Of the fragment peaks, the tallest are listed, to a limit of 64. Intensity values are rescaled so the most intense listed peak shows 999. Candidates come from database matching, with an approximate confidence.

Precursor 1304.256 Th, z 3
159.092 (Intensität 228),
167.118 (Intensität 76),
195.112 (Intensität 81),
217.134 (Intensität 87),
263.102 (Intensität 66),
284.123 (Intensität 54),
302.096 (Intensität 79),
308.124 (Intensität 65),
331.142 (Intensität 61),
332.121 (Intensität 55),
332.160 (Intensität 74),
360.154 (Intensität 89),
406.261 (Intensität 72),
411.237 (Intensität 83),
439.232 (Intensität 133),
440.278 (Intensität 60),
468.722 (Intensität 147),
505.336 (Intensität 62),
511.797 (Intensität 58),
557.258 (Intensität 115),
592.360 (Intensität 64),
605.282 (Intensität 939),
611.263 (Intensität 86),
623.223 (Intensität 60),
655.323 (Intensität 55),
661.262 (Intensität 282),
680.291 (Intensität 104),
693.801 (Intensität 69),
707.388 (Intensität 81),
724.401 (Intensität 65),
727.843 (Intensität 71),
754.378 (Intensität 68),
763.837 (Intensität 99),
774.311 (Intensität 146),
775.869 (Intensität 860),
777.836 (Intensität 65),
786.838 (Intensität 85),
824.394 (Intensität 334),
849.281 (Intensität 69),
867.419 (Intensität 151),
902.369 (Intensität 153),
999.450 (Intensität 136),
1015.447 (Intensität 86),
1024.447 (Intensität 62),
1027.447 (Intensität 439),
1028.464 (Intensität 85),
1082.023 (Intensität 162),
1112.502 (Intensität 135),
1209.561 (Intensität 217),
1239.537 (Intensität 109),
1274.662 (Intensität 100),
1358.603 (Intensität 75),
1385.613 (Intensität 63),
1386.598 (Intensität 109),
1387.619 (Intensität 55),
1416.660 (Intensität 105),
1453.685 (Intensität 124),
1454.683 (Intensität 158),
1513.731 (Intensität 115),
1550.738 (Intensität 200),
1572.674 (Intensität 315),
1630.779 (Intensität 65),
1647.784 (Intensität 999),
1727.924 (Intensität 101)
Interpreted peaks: 557.258: y5 | 774.311: y7 | 902.369: y8 | 1015.447: y9 | 1112.502: y10 | 1209.561: y11 | 605.282: y11++ | 1453.685: y13 | 1550.738: y14 | 775.869: y14++ | 1647.784: y15 | 824.394: y15++ | 406.261: b1 | 505.336: b2 | 592.360: b3 | 707.388: b4 | 867.419: b5 | 1027.447: b6 | 1239.537: b8 | 1386.598: b9 | 1572.674: b10 | 1385.613: y24-NH3++ | 999.450: a6 | 1358.603: a9 | 167.118: int PP-CO | 195.112: int PP | 263.102: int DF | 331.142: int C[+57.0215]LG | 360.154: int PDF | 439.232: int PPPF | 661.262: int PDFWD | 159.092: Imm-W | 1454.683: y13 isotope
Best match: [+304.2071]-TVSDC[+57.0215]C[+57.0215]PDFWDFC[+57.0215]LGVPPPFPPIQGC[+57.0215]MHGGR (99%)
PTMs: a TMTpro tag on the N-terminus, carbamidomethylation on C5, carbamidomethylation on C6, carbamidomethylation on C13 and carbamidomethylation on C26
Molecular formula: C167[13C]7H253N43[15N]2O48S5
Monoisotopic mass: 3909.7519 Da
Share of listed intensity explained: 74%
Protein match: Tubulointerstitial nephritis antigen-like (TINAGL1, Q9GZM7)
Order not fixed by the main ion series: P7-D8, D11-V16, P19-F20, G25-C26, M27-R31

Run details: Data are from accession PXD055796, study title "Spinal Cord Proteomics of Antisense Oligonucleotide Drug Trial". Species of origin: Homo sapiens. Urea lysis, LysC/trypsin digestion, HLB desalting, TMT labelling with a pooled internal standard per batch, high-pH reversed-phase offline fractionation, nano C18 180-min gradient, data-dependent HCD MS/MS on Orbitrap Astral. Experimental condition: run type: fraction series; material: spinal cord tissue; extract: high-pH reversed-phase peptide fraction; fraction: 06. The protease used was trypsin. Acquisition: HCD on Orbitrap Astral.